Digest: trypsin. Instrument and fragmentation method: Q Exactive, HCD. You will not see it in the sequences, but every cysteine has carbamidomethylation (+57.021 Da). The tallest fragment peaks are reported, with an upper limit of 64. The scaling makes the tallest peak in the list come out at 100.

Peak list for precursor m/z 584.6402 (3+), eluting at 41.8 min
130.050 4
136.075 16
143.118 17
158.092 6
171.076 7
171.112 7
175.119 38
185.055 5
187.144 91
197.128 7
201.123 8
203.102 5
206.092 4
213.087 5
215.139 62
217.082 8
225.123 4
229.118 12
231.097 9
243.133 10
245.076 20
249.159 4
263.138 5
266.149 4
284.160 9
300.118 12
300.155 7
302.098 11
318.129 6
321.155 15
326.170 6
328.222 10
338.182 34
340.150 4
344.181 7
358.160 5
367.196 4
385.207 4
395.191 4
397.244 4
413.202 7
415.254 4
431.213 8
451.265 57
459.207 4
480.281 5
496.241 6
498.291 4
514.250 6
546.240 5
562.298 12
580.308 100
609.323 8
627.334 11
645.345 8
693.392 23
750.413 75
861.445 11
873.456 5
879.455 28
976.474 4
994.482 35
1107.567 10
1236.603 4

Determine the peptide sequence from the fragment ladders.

Neutral mass 1750.899 Da (precursor m/z 584.6402, 3+).

Start at 19.018 (water plus a proton) and follow the y series from the C-terminus:
y1 175.119: +156.101 = R
y2 338.182: +163.063 = Y
y3 451.265: +113.083 = L/I
y4 580.308: +129.043 = E
y5 693.392: +113.084 = L/I
y6 750.413: +57.021 = G
y7 879.455: +129.042 = E
y8 994.482: +115.027 = D
y9 1107.567: +113.085 = L/I
y10 1236.603: +129.036 = E
From the last y ion up to MH+: 515.30 = an unresolved gap

b series | from N-terminus | start H+ (1.007):
b2 215.139: +214.132 = possibly L/I + T
b3 328.222: +113.083 = L/I
b4 415.254: +87.032 = S
b6 645.345: +230.091 = possibly E + T, or M + V
b8 873.456: +228.111 = possibly D + L/I, or E + V, or M + P

The complement of y 1236.603 lies 101.06 from b 415.254: T

Reading, N- to C-terminus: (214.132 Da)LSTELDEGLELYR (unresolved stretches are given as masses). Leu and Ile weigh the same, so both are written L.

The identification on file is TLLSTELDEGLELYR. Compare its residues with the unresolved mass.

The gap of 214.132 is TL, calculated 214.132.
Whole peptide: calculated 1750.899 Da, measured 1750.899.

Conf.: 99%
Fragment matches: 175.119 -> y1 | 338.182 -> y2 | 451.265 -> y3 | 580.308 -> y4 | 693.392 -> y5 | 750.413 -> y6 | 879.455 -> y7 | 994.482 -> y8 | 1107.567 -> y9 | 1236.603 -> y10 | 215.139 -> b2 | 328.222 -> b3 | 415.254 -> b4 | 645.345 -> b6 | 873.456 -> b8 | 158.092 -> y1-NH3 | 321.155 -> y2-NH3 | 562.298 -> y4-H2O | 367.196 -> y6-NH3++ | 861.445 -> y7-H2O | 976.474 -> y8-H2O | 197.128 -> b2-H2O | 397.244 -> b4-H2O | 498.291 -> b5-H2O | 627.334 -> b6-H2O | 187.144 -> a2 | 143.118 -> internal GL-CO | 171.112 -> internal GL | 201.123 -> internal LS | 203.102 -> internal TE-CO | 213.087 -> internal TE-H2O | 217.082 -> internal DE-CO | 225.123 -> internal EL-H2O | 229.118 -> internal LD | 231.097 -> internal TE | 243.133 -> internal EL | 245.076 -> internal DE | 300.118 -> internal STE-H2O | 300.155 -> internal EGL | 302.098 -> internal DEG | 318.129 -> internal STE | 326.170 -> internal TEL-H2O | 340.150 -> internal ELD-H2O | 344.181 -> internal TEL | 358.160 -> internal ELD | 431.213 -> internal LSTE | 459.207 -> internal TELD | 136.075 -> imm. Y